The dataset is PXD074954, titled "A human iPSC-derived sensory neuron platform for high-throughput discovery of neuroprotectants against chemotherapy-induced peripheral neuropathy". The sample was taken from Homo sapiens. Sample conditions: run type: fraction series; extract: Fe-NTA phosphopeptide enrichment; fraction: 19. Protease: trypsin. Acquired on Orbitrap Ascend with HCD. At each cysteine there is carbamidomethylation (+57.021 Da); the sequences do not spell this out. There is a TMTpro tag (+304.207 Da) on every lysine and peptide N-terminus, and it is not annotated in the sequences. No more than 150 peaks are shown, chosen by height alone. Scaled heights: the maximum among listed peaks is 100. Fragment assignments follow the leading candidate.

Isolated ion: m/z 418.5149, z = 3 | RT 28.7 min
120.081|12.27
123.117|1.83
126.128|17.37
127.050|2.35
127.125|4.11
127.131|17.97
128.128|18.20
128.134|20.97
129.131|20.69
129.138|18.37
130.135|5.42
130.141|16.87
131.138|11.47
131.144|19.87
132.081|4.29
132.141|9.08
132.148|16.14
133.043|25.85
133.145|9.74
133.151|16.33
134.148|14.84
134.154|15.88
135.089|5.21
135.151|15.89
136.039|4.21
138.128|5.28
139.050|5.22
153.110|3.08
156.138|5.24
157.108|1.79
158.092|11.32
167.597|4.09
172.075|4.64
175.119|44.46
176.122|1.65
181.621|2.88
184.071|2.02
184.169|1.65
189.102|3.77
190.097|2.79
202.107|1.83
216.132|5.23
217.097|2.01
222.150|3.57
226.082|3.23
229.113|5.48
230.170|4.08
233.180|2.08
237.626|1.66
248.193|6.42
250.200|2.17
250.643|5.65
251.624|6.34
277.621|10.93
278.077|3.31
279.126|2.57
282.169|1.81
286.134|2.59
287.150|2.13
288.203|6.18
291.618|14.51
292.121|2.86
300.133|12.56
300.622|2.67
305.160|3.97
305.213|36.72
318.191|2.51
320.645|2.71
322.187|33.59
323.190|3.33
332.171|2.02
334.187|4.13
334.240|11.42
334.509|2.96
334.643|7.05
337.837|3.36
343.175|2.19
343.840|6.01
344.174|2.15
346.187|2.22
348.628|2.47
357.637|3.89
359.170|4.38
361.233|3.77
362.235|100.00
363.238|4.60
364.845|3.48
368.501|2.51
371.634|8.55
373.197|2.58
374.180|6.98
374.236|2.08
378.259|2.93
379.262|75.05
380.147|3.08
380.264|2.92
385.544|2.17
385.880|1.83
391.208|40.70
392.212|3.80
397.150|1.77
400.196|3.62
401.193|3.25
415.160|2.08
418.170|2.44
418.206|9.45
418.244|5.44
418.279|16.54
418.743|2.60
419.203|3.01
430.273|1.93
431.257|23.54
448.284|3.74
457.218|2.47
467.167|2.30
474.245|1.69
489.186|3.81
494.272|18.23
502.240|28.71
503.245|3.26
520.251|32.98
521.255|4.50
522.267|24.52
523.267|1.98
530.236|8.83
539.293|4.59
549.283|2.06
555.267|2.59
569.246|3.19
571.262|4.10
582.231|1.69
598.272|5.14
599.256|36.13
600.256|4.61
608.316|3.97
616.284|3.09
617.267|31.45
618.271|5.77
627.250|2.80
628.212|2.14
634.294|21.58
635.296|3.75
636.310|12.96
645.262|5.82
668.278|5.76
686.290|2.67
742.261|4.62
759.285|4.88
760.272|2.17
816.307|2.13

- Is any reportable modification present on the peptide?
  Yes. Modification entry: phosphorylation on S5.

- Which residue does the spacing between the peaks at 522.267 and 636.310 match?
  The interval measures 114.043 and matches asparagine (N), residue mass 114.043.

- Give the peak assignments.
  175.119 [y1]; 322.187 [y2]; 489.186 [y3]; 362.235 [b1]; 522.267 [b2]; 636.310 [b3]; 157.108 [y1-H2O]; 158.092 [y1-NH3]; 305.160 [y2-NH3]; 391.208 [y3-H3PO4]; 520.251 [y4-H3PO4]; 634.294 [y5-H3PO4]; 357.637 [y5-H2O++]; 334.240 [a1]; 494.272 [a2]; 608.316 [a3]; 120.081 [immonium F]; 133.043 [immonium C(cam)]; 305.213 [tag ion]; 126.128 [reporter ion]; 127.125 [reporter ion]; 127.131 [reporter ion]; 128.128 [reporter ion]; 128.134 [reporter ion]; 129.131 [reporter ion]; 129.138 [reporter ion]; 130.135 [reporter ion]; 130.141 [reporter ion]; 131.138 [reporter ion]; 131.144 [reporter ion]; 132.141 [reporter ion]; 132.148 [reporter ion]; 133.145 [reporter ion]; 133.151 [reporter ion]; 134.148 [reporter ion]; 134.154 [reporter ion]; 135.151 [reporter ion]; 176.122 [y1 isotope]; 323.190 [y2 isotope]; 363.238 [b1 isotope]; 392.212 [y3-H3PO4 isotope]; 521.255 [y4-H3PO4 isotope]; 523.267 [b2 isotope]; 635.296 [y5-H3PO4 isotope]

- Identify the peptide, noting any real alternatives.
  GCNES[+79.9663]FR
Est. probability: 99%

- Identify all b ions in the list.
  b1, b2 and b3.

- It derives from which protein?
  Partitioning defective 3 homolog (PARD3, Q8TEW0), residues 920 to 926; it is shared, with other genes numbering 1.

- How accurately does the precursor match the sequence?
  The calculated m/z comes out at 418.5150, for an error of -0.3 ppm.